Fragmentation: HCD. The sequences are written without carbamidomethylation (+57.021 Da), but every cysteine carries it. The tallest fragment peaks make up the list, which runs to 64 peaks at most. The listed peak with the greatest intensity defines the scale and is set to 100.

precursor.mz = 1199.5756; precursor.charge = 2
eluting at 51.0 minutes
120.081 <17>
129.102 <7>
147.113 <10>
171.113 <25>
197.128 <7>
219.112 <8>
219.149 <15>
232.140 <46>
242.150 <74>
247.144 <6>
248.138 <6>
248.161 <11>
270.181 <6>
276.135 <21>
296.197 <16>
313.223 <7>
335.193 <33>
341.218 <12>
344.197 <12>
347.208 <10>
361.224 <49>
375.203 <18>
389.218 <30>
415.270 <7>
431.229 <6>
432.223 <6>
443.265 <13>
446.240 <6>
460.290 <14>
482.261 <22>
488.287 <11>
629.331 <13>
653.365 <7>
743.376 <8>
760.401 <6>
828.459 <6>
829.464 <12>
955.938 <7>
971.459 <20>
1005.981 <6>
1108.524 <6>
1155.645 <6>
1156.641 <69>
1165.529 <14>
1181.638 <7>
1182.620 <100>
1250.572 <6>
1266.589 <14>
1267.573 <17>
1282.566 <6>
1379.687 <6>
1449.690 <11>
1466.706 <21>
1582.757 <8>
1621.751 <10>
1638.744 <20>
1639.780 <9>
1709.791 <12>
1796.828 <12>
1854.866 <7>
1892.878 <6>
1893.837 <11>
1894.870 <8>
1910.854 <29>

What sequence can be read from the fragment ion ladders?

The precursor at m/z 1199.5756 with charge 2+ has a neutral mass of 2397.137 Da.

Here is the y series, read from the C-terminus and starting from water plus a proton (19.018):
y1 147.113: +128.095 = K
y2 248.161: +101.048 = T
y3 335.193: +87.032 = S
y4 482.261: +147.068 = F
y5 629.331: +147.070 = F
y6 743.376: +114.045 = N
y8 971.459: +228.083 = possibly M + P, or N + N
y9 1108.524: +137.065 = H
y10 1165.529: +57.005 = G
y11 1266.589: +101.060 = T
y13 1466.706: +200.117 = possibly L/I + S, or T + V
y15 1638.744: +172.038 = possibly D + G
y16 1709.791: +71.047 = A
y17 1796.828: +87.037 = S
y? 1910.854: +114.026 = a gap consistent with N, or G + G
Delta (MH+ - last y): 487.29 = unidentified residues

b ions in order from the N-terminus, measured from a proton (1.007):
b2 171.113: +170.106 = possibly A + V, or G + L/I
b3 242.150: +71.037 = A
b4 389.218: +147.068 = F
b5 488.287: +99.069 = V
b? 760.401: +272.114 = unidentified residues

So far the sequence reads [gap 170.106]AFV[gap 114.026]SA[gap 172.038][gap 200.117]TGH[gap 228.083]NFFSTK, with masses in place of the unread parts.

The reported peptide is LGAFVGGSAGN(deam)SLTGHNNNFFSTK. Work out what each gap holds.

The gap of 170.106 is LG, calculated 170.106.
The gap of 114.026 is GG, calculated 114.043.
The gap of 172.038 is GN(deam), calculated 172.048.
The gap of 200.117 is SL, calculated 200.116.
The gap of 228.083 is NN, calculated 228.086.
The peptide's calculated mass is 2397.135 Da.

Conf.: confident, 99%
Assigned peaks:
* 242.15 = b3
* 361.22 = a4
* 335.19 = y3
* 389.22 = b4
* 1910.85 = y19
* 171.11 = b2
* 482.26 = y4
* 276.14 = int. GAF
* 1466.71 = y13
* 971.46 = y8
* 1638.74 = y15
* 375.20 = int. GAFV
* 120.08 = immonium F
* 219.15 = int. FV-28
* 460.29 = a5
* 1165.53 = y10
* 1266.59 = y11
* 629.33 = y5
* 1709.79 = y16
* 1796.83 = y17
* 248.16 = y2
* 1893.84 = y19-17
* 1449.69 = y13-17
* 488.29 = b5
* 147.11 = y1
* 743.38 = y6
* 219.11 = int. AF
* 129.10 = y1-18
* 955.94 = y19(2+)
* 247.14 = int. FV
* 760.40 = b9
* 1108.52 = y9